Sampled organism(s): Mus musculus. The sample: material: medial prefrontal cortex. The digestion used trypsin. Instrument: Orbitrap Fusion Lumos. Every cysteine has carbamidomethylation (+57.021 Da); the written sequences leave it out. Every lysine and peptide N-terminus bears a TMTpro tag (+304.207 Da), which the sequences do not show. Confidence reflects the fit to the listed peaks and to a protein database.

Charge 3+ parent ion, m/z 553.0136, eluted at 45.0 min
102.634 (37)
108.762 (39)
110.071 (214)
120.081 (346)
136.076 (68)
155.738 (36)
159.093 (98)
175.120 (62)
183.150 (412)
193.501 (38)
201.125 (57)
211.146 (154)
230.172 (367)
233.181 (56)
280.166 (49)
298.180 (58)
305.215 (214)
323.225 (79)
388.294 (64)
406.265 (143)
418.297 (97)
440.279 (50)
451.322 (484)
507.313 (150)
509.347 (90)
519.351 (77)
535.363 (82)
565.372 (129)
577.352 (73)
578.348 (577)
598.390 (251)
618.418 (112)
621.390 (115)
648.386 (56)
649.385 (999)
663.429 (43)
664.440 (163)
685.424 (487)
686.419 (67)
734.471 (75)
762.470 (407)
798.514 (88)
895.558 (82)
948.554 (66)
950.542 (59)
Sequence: TTAALPLSFK
Estimated probability: 0.99
Alternatives: n/a
Elemental formula: C65[13C]14H131N13[15N]4O20
Calculated monoisotopic mass: 1656.0107 Da
Precursor mass error: +5.0 ppm
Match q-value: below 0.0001
Organism: Mus musculus
Explained peaks: 120.081 immonium F, 183.150 internal-LP-28, 201.125 internal-LS, 211.146 internal-LP, 305.215 tag ion, 406.265 b1, 451.322 y1, 507.313 b2, 578.348 b3, 598.390 y2, 621.390 a4, 649.385 b4, 685.424 y3, 734.471 a5, 762.470 b5, 798.514 y4, 895.558 y5